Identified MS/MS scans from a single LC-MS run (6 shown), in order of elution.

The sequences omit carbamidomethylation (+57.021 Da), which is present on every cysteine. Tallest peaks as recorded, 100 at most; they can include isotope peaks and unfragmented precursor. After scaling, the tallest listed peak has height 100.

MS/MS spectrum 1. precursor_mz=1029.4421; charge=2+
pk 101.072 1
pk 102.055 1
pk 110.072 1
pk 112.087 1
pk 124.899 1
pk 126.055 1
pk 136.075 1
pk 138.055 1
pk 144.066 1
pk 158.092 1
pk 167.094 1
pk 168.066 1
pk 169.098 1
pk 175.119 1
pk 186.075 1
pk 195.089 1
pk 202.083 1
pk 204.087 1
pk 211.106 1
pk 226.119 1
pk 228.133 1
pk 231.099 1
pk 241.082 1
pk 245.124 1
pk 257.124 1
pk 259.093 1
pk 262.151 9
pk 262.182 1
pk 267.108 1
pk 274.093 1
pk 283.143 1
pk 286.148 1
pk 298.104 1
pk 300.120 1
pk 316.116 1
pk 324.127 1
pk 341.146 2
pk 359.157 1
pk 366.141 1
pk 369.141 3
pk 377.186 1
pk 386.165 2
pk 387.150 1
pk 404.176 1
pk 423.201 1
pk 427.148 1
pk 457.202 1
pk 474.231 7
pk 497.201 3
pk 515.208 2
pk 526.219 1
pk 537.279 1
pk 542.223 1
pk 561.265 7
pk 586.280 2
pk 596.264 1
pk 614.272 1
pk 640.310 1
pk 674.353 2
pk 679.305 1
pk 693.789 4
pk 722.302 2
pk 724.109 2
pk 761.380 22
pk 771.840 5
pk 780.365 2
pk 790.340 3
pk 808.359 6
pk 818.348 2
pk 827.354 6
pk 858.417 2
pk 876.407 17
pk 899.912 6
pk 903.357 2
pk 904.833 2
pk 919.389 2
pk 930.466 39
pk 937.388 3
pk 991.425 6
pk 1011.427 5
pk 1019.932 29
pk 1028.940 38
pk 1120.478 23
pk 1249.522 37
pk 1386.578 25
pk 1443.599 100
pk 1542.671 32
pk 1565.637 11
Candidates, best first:
  EEGAQVGHEEDDSLSPDSR with an M+1 precursor (confidence 0.99)
PTMs: none | Observed mass: 2056.870 Da (M+1 peak) | Order taken from the database: P16-D17
Assignments:
m/z 175.119: y1
m/z 262.151: y2
m/z 474.231: y4
m/z 561.265: y5
m/z 674.353: y6
m/z 761.380: y7
m/z 876.407: y8
m/z 991.425: y9
m/z 1120.478: y10
m/z 1249.522: y11
m/z 1386.578: y12
m/z 693.789: y12^2+
m/z 1443.599: y13
m/z 722.302: y13^2+
m/z 1542.671: y14
m/z 771.840: y14^2+
m/z 259.093: b2
m/z 316.116: b3
m/z 387.150: b4
m/z 515.208: b5
m/z 614.272: b6
m/z 808.359: b8
m/z 158.092: y1-NH3
m/z 245.124: y2-NH3
m/z 457.202: y4-NH3
m/z 827.354: y15-NH3^2+
m/z 241.082: b2-H2O
m/z 298.104: b3-H2O
m/z 369.141: b4-H2O
m/z 497.201: b5-H2O
m/z 596.264: b6-H2O
m/z 790.340: b8-H2O
m/z 919.389: b9-H2O
m/z 1565.637: b15-H2O
m/z 102.055: a1
m/z 231.099: a2
m/z 359.157: a4
m/z 586.280: a6
m/z 780.365: a8
m/z 1019.932: precursor-H2O^2+
m/z 1028.940: precursor^2+
m/z 167.094: internal GH-CO
m/z 195.089: internal GH
m/z 228.133: internal QV
m/z 257.124: internal GAQ
m/z 267.108: internal HE
m/z 300.120: internal SPD
m/z 386.165: internal EGAQ
m/z 423.201: internal VGHE
m/z 101.072: immonium Q
m/z 110.072: immonium H
m/z 112.087: immonium R-NH3

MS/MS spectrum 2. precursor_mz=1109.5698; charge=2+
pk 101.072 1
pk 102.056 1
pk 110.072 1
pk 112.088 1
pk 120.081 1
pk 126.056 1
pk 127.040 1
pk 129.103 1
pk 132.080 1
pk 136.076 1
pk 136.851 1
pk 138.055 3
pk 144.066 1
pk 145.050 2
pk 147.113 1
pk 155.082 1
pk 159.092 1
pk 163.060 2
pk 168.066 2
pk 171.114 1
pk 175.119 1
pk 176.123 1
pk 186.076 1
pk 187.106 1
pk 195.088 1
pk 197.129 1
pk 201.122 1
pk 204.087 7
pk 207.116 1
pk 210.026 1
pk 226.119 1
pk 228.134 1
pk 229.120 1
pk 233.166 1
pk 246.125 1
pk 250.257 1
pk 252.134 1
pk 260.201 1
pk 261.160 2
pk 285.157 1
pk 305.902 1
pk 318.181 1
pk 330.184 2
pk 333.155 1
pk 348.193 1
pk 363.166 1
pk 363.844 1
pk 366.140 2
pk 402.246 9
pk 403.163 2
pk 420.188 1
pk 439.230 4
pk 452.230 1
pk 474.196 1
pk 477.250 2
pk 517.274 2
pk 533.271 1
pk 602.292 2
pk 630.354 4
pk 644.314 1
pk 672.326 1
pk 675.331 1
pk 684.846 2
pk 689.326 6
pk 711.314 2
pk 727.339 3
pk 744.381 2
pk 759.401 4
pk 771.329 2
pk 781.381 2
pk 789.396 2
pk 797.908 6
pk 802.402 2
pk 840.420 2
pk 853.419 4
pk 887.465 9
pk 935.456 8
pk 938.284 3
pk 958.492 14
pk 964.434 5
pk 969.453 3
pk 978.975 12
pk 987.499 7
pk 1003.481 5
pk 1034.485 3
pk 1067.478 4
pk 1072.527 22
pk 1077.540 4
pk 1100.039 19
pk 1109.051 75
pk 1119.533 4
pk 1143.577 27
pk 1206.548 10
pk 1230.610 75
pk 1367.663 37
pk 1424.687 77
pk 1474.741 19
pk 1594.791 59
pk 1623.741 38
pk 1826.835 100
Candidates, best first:
  FLSFQGLGHSANAQELDQVR with an M+1 precursor (confidence 0.90)
PTMs: none | Observed mass: 2217.125 Da (M+1 peak) | Order taken from the database: F1-L2, F4-Q5, G6-L7, Q18-V19
Assignments:
m/z 175.119: y1
m/z 402.246: y3
m/z 517.274: y4
m/z 630.354: y5
m/z 759.401: y6
m/z 887.465: y7
m/z 958.492: y8
m/z 1072.527: y9
m/z 1143.577: y10
m/z 1230.610: y11
m/z 1367.663: y12
m/z 1424.687: y13
m/z 1594.791: y15
m/z 797.908: y15^2+
m/z 935.456: y17^2+
m/z 978.975: y18^2+
m/z 261.160: b2
m/z 348.193: b3
m/z 987.499: b9
m/z 675.331: y12-H2O^2+
m/z 789.396: y15-NH3^2+
m/z 853.419: y16-NH3^2+
m/z 330.184: b3-H2O
m/z 477.250: b4-H2O
m/z 233.166: a2
m/z 1100.039: precursor-H2O^2+
m/z 1109.051: precursor^2+
m/z 171.114: internal GL
m/z 195.088: internal GH
m/z 201.122: internal LS
m/z 228.134: internal QV
m/z 229.120: internal LD
m/z 333.155: internal FQG
m/z 363.166: internal SFQ
m/z 420.188: internal SFQG
m/z 101.072: immonium Q
m/z 102.056: immonium E
m/z 110.072: immonium H
m/z 112.088: immonium R-NH3
m/z 120.081: immonium F
m/z 176.123: y1 M+1

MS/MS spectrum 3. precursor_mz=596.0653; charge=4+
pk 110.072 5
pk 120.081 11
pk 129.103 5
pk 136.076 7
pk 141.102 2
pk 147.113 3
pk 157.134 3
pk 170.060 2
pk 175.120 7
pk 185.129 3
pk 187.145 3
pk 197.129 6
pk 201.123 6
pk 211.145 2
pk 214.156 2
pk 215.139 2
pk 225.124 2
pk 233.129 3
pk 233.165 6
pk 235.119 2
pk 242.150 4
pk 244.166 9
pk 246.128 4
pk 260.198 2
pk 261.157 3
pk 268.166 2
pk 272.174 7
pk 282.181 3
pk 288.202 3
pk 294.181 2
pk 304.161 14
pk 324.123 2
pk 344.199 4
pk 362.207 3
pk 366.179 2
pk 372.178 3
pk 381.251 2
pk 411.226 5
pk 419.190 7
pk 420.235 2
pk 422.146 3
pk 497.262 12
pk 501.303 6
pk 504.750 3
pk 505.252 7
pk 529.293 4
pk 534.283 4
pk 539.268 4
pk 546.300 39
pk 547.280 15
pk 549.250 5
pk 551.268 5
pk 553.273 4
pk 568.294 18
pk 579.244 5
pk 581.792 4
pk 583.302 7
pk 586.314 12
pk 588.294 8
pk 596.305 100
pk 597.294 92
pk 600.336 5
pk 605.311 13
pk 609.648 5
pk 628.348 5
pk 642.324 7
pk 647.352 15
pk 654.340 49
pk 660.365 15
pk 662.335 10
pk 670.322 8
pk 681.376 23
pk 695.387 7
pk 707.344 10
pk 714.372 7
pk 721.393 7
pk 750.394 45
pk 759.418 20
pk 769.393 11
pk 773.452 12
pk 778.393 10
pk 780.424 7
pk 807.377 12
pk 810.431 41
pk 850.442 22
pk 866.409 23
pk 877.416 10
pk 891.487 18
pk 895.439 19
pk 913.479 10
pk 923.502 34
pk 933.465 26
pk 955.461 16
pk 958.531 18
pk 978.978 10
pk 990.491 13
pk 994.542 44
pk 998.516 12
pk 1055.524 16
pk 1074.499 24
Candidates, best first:
  QLALETGMEHVNVGQLIKDER with an M+1 precursor (confidence 0.98)
PTMs: none | Observed mass: 2380.232 Da (M+1 peak) | Order taken from the database: Q1-L2, A3-E5, T6-V11, G14-Q15
Assignments:
m/z 175.120: y1
m/z 304.161: y2
m/z 419.190: y3
m/z 547.280: y4
m/z 660.365: y5
m/z 773.452: y6
m/z 958.531: y8
m/z 529.293: y9^2+
m/z 586.314: y10^2+
m/z 913.479: y16^2+
m/z 242.150: b2
m/z 605.311: b11^2+
m/z 662.335: b12^2+
m/z 695.387: y12-H2O^2+
m/z 225.124: b2-NH3
m/z 955.461: b9-H2O
m/z 214.156: a2
m/z 110.072: immonium H

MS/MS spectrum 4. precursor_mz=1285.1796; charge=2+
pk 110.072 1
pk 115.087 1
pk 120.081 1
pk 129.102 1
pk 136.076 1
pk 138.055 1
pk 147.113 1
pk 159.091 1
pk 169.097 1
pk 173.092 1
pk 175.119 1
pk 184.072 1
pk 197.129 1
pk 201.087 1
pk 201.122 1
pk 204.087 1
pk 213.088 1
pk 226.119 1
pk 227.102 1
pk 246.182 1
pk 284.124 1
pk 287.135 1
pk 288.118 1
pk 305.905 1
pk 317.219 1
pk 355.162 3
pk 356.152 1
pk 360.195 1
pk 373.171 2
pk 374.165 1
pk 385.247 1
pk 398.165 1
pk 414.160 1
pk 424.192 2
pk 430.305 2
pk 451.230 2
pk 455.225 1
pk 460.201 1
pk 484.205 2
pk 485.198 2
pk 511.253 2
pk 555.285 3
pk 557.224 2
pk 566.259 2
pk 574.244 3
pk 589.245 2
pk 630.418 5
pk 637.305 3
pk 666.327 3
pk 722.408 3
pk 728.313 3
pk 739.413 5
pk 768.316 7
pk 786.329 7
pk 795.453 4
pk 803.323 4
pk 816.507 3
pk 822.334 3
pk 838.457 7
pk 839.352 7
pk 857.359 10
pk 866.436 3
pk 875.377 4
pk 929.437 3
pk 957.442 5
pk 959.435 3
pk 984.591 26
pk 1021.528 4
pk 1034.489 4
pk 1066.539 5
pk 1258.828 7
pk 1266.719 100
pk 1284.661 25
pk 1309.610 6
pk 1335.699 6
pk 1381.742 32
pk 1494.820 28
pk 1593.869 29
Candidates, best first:
  ETAAESNTAVVIDPNAPAWSIIAVK with an M+2 precursor (confidence 0.99)
PTMs: none | Observed mass: 2568.345 Da (M+2 peak) | Order taken from the database: E1-A4, E5-S6, N7-A9, P14-A16, P17-A18, S20-I21
Assignments:
m/z 147.113: y1
m/z 246.182: y2
m/z 317.219: y3
m/z 430.305: y4
m/z 630.418: y6
m/z 816.507: y7
m/z 984.591: y9
m/z 1266.719: y12
m/z 1381.742: y13
m/z 1494.820: y14
m/z 1593.869: y15
m/z 373.171: b4
m/z 589.245: b6
m/z 875.377: b9
m/z 129.102: y1-H2O
m/z 739.413: y14-NH3^2+
m/z 838.457: y16-NH3^2+
m/z 213.088: b2-H2O
m/z 284.124: b3-H2O
m/z 355.162: b4-H2O
m/z 484.205: b5-H2O
m/z 786.329: b8-H2O
m/z 857.359: b9-H2O
m/z 169.097: internal AP
m/z 173.092: internal TA
m/z 201.087: internal AE
m/z 201.122: internal SI
m/z 287.135: internal NTA
m/z 288.118: internal AES
m/z 374.165: internal SNTA
m/z 385.247: internal SIIA
m/z 398.165: internal DPNA
m/z 451.230: internal PNAPA
m/z 637.305: internal PNAPAW
m/z 159.091: immonium W

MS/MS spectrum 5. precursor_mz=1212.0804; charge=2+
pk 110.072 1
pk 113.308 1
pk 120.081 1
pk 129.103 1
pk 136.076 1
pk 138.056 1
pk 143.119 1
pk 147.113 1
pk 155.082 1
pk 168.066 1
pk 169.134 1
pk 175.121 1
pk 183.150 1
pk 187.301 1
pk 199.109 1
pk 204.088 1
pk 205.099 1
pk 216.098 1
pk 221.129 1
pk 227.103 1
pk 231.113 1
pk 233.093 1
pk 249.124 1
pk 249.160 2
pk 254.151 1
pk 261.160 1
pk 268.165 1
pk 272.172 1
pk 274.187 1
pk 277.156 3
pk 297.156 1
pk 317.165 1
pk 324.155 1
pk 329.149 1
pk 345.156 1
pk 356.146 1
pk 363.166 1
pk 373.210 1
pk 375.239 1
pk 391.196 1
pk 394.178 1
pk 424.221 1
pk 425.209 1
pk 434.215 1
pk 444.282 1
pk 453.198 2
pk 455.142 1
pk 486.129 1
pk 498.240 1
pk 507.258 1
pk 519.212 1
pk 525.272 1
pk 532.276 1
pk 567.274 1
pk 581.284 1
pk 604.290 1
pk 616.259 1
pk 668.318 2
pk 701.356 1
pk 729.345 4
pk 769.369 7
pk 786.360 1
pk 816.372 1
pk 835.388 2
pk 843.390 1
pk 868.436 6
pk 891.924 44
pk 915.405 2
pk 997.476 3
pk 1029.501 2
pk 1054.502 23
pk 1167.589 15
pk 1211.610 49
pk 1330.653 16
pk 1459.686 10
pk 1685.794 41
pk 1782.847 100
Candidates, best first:
  YIFTNPPEEYLGEVTSFCVR with an M+2 precursor (confidence 0.95)
PTMs: only the fixed ones | Observed mass: 2422.146 Da (M+2 peak) | Order taken from the database: Y1-I2, P7-E8
Assignments:
m/z 175.121: y1
m/z 274.187: y2
m/z 434.215: y3
m/z 581.284: y4
m/z 668.318: y5
m/z 769.369: y6
m/z 868.436: y7
m/z 997.476: y8
m/z 1054.502: y9
m/z 1167.589: y10
m/z 1330.653: y11
m/z 1459.686: y12
m/z 1685.794: y14
m/z 843.390: y14^2+
m/z 1782.847: y15
m/z 891.924: y15^2+
m/z 277.156: b2
m/z 424.221: b3
m/z 525.272: b4
m/z 786.360: y13-NH3^2+
m/z 507.258: b4-H2O
m/z 249.160: a2
m/z 199.109: internal PE-CO
m/z 216.098: internal TN
m/z 221.129: internal FT-CO
m/z 227.103: internal PE
m/z 231.113: internal FT-H2O
m/z 249.124: internal FT
m/z 261.160: internal IF
m/z 324.155: internal PPE
m/z 345.156: internal FTN-H2O
m/z 356.146: internal PEE
m/z 363.166: internal FTN
m/z 453.198: internal PPEE
m/z 519.212: internal PEEY
m/z 616.259: internal PPEEY
m/z 729.345: internal PPEEYL
m/z 120.081: immonium F
m/z 136.076: immonium Y

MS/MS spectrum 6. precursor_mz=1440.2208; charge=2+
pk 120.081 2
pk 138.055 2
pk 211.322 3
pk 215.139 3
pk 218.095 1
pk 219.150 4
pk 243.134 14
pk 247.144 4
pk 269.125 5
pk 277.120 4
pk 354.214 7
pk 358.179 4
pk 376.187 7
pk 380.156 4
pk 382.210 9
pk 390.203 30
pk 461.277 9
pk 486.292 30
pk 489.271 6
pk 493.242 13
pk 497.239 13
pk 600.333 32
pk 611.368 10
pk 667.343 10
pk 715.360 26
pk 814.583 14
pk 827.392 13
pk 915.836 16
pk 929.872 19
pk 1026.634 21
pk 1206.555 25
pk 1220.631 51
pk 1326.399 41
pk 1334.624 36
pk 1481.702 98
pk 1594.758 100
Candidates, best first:
  LEFVEPGNIDGILFQDTFQDNPLEK with an M+1 precursor (confidence 0.90)
PTMs: none | Observed mass: 2878.427 Da (M+1 peak) | Order taken from the database: L1-E2, E5-P6, G7-I12, D16-D20, P22-K25
Assignments:
m/z 486.292: y4
m/z 600.333: y5
m/z 1206.555: y10
m/z 1334.624: y11
m/z 1481.702: y12
m/z 1594.758: y13
m/z 243.134: b2
m/z 390.203: b3
m/z 489.271: b4
m/z 715.360: b6
m/z 215.139: a2
m/z 461.277: a4
m/z 219.150: internal FV-CO
m/z 247.144: internal FV
m/z 269.125: internal PGN
m/z 277.120: internal EF
m/z 376.187: internal EFV
m/z 382.210: internal PGNI
m/z 120.081: immonium F

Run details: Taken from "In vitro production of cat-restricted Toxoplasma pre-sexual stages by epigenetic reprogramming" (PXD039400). The study's record names Homo sapiens and Toxoplasma gondii RH. Recorded for this sample: strain: RH AP2XII-1 mAID / AP2XI-2 mAID; material: infected human foreskin fibroblast cells; genotype: AP2XII-1 and AP2XI-2 conditional double knockdown (auxin-inducible degron); treatment: indole-3-acetic acid (AP2 depletion); time: 48 h; medium: DMEM with 10% fetal bovine serum. The peptides come from proteins digested with trypsin. Spectra from Q Exactive HF.